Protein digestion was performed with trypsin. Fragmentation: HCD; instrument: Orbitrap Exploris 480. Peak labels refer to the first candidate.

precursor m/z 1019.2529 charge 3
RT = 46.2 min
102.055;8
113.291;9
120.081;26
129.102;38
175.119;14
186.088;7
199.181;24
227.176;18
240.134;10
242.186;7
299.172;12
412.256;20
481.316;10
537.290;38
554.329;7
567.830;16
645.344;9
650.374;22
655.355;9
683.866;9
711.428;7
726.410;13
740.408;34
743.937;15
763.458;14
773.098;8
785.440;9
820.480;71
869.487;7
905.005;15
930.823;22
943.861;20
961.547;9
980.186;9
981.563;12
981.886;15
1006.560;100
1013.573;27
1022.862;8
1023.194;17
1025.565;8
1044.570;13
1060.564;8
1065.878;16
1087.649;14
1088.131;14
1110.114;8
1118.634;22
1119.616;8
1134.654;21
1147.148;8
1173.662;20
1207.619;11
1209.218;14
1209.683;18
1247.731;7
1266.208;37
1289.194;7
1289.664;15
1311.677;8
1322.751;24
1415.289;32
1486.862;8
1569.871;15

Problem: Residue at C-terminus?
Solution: Arginine [R].

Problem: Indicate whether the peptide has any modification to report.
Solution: Negative.

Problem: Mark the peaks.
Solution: [(120.08, "Imm-F"), (175.12, "y1"), (186.09, "int. GQ"), (199.18, "a2"), (227.18, "b2"), (240.13, "int. PAA"), (242.19, "int. LK"), (299.17, "int. LGQ"), (412.26, "b4"), (481.32, "int. PAALK"), (537.29, "y5"), (567.83, "y10^2+"), (650.37, "y6"), (726.41, "b14-NH3^2+"), (743.94, "y14^2+"), (763.46, "y7"), (785.44, "b15^2+"), (820.48, "y8"), (869.49, "b17^2+"), (905.01, "b18^2+"), (943.86, "y27^3+"), (961.55, "b19^2+"), (1006.56, "y9"), (1013.57, "prec-NH3^3+"), (1087.65, "y20^2+"), (1110.11, "b21-NH3^2+"), (1118.63, "b21^2+"), (1134.65, "y10"), (1147.15, "b22^2+"), (1173.66, "y22^2+"), (1247.73, "y11"), (1266.21, "y24^2+"), (1322.75, "y25^2+"), (1415.29, "y27^2+"), (1486.86, "y14"), (1569.87, "b15")]

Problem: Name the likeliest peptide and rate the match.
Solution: ILGQLNAGDLFRGLTPAALKWGILPAGHR (prob. 99%)